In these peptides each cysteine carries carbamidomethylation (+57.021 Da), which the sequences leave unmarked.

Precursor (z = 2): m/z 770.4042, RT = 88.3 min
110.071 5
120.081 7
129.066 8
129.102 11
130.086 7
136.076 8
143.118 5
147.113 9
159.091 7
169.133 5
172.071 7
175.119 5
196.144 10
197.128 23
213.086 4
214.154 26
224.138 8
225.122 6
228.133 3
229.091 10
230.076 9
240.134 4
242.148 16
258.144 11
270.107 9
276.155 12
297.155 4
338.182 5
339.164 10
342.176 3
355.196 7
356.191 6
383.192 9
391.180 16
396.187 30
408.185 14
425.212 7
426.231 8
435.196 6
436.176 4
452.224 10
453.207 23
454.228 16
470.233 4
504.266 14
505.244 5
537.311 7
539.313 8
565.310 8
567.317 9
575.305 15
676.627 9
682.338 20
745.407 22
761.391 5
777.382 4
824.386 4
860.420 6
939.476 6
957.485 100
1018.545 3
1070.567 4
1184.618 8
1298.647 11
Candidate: QLNGGIPDGLAIDEK, probability 0.99
Modifications: none; Chemical formula: C66H110N18O24; Error: -0.1 ppm; Explained intensity: 69%; Cleavages seen: 11 of 14; Protein's organism: Mytilus edulis; Measured neutral mass: 1538.794 Da; Order not fixed by the main ion series: Q1-L2, G9-L10
Labelled peaks: 147.113 (y1+), 276.155 (y2+), 391.180 (y3+), 504.266 (y4+), 575.305 (y5+), 745.407 (y7+), 860.420 (y8+), 957.485 (y9+), 1070.567 (y10+), 1184.618 (y12+), 1298.647 (y13+), 242.148 (b2+), 356.191 (b3+), 470.233 (b5+), 129.102 (y1-H2O+), 130.086 (y1-NH3+), 258.144 (y2-H2O+), 939.476 (y9-H2O+), 224.138 (b2-H2O+), 225.122 (b2-NH3+), 338.182 (b3-H2O+), 339.164 (b3-NH3+), 396.187 (b4-NH3+), 452.224 (b5-H2O+), 453.207 (b5-NH3+), 565.310 (b6-H2O+), 777.382 (b8-H2O+), 214.154 (a2+), 761.391 (precursor-H2O++), 172.071 (int NG), 213.086 (int PD), 228.133 (int LN), 229.091 (int NGG), 270.107 (int PDG), 342.176 (int LNGG), 383.192 (int GIPD), 454.228 (int PDGLA)

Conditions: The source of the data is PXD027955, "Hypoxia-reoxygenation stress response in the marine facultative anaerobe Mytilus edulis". Organism(s): Mytilus edulis. The sample: material: digestive gland mitochondria; extract: phosphoprotein enrichment; treatment: normoxic control. Proteins were subjected to digestion with trypsin. MS used: Q Exactive.